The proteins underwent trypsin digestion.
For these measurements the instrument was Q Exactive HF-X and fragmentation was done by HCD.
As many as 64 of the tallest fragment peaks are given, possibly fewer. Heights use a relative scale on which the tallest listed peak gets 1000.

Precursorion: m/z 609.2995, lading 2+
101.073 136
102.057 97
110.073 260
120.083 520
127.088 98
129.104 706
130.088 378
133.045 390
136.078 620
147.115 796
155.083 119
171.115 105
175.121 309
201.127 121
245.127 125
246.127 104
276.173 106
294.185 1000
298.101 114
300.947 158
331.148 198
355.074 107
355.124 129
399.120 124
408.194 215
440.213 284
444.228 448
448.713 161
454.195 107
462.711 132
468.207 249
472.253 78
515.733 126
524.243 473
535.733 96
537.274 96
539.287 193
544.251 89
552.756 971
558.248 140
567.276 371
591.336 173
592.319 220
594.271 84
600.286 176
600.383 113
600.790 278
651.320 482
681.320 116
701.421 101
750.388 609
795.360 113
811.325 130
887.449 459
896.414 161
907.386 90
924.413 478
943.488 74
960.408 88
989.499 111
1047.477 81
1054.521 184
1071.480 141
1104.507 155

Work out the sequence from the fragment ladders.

For the precursor at m/z 609.2995 in charge state 2+, the neutral mass is 1216.584 Da.

y ladder from the C-terminus, baseline water + proton = 19.018:
y1 147.115: +128.097 = K
y2 294.185: +147.070 = F
y4 537.274: +243.089 = perhaps D + Q, or E + N, or G + W (order unknown)
y5 651.320: +114.046 = N
y6 750.388: +99.068 = V
y7 887.449: +137.061 = H
y8 1047.477: +160.028 = C(+57.02)
y9 1104.507: +57.030 = G
The last y ion falls 113.08 short of MH+, which corresponds to L/I

b series, N-terminal end first, starting from the mass of a proton (1.007):
b2 171.115: +170.108 = perhaps A + V, or G + L/I (order unknown)
b3 331.148: +160.033 = C(+57.02)
b4 468.207: +137.059 = H
b5 567.276: +99.069 = V
b6 681.320: +114.044 = N
b7 795.360: +114.040 = N
b8 924.413: +129.053 = E
b9 1071.480: +147.067 = F
From the last b ion to the whole peptide (MH+, less water): 128.10 = K

The peptide comes out as IGC[+57.0215]HVNNEFK, calculated mass 1216.566 Da. The mass differences alone cannot distinguish L from I.

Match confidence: 99%
Fragment assignments: 294.185 (y2); 552.756 (y9²⁺); 147.115 (y1); 129.104 (y1-H2O); 750.388 (y6); 120.083 (immonium F); 651.320 (y5); 924.413 (b8); 524.243 (y8²⁺); 887.449 (y7); 444.228 (y7²⁺); 133.045 (immonium C(cam)); 130.088 (y1-NH3); 567.276 (b5); 440.213 (a4); 600.790 (precursor-NH3²⁺); 110.073 (immonium H); 468.207 (b4); 331.148 (b3); 539.287 (a5); 600.286 (precursor-H2O²⁺); 896.414 (a8); 1104.507 (y9); 1071.480 (b9); 462.711 (b8²⁺); 355.124 (internal-GC[+57.0215]H); 515.733 (y8-NH3²⁺); 681.320 (b6); 298.101 (internal-C[+57.0215]H); 795.360 (b7); 454.195 (b8-NH3²⁺); 276.173 (y2-H2O); 171.115 (b2); 102.057 (immonium E); 537.274 (y4); 907.386 (b8-NH3); 1047.477 (y8)